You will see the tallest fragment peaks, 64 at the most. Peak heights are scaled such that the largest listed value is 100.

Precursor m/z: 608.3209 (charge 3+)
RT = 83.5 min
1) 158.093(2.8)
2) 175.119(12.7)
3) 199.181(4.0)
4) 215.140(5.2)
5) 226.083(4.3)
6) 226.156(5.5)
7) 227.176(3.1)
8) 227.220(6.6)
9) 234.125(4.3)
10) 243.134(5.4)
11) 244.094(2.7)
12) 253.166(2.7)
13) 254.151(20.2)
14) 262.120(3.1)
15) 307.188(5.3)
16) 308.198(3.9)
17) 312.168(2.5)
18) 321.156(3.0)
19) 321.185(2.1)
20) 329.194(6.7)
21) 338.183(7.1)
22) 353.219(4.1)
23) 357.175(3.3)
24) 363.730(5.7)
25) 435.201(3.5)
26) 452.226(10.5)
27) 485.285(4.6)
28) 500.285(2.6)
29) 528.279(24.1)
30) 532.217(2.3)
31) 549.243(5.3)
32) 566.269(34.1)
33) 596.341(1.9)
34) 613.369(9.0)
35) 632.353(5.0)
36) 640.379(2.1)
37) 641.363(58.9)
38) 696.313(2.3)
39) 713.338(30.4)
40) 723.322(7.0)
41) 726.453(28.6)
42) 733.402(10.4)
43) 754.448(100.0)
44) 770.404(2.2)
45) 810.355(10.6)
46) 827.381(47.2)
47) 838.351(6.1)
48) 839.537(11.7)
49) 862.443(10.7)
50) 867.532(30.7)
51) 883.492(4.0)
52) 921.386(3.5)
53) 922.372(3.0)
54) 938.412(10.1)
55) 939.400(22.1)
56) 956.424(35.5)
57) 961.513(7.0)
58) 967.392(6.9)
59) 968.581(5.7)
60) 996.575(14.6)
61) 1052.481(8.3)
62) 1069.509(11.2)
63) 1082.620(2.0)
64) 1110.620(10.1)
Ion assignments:
y1 +R: 175.119
y2 +Y: 338.183
y3 +N: 452.226
y4 +N: 566.269
y5 +F: 713.338
y5^2: 357.175
y6 +N: 827.381
y7 +E: 956.424
y8 +L: 1069.509
b4: 528.279
b5 +L: 641.363
b5^2: 321.185
b6 +L: 754.448
b7 +L: 867.532
b8 +E: 996.575
b9 +N: 1110.620
y1-NH3: 158.093
y2-NH3: 321.156
y3-NH3: 435.201
y4-NH3: 549.243
y5-NH3: 696.313
y6-NH3: 810.355
y7-H2O: 938.412
y7-NH3: 939.400
y8-NH3: 1052.481
b2-NH3: 253.166
a4: 500.285
a5: 613.369
a6: 726.453
a7: 839.537
a8: 968.581
a9: 1082.620
LL-CO internal: 199.181
EL-CO internal: 215.140
EN-H2O internal: 226.083
LL internal: 227.176
NF-CO internal: 234.125
EL internal: 243.134
EN internal: 244.094
NF internal: 262.120
ID: LREELLLENFNNYR 0.99
Elemental formula: C81H127N23O25; Error: +1.9 ppm; Share of listed intensity explained: 81%; Backbone bonds with an ion: 10 of 13; From protein: Myosin-11a isoform X1 (myh11a, A0A8M9QFE6); Taxon: Danio rerio; Observed mass: 1821.941 Da; Stretches of unproven order: L1-E4

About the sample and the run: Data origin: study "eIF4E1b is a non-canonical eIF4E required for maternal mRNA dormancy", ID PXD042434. The sample is from Danio rerio. Protein digestion was performed with trypsin. Peptides were fragmented with HCD.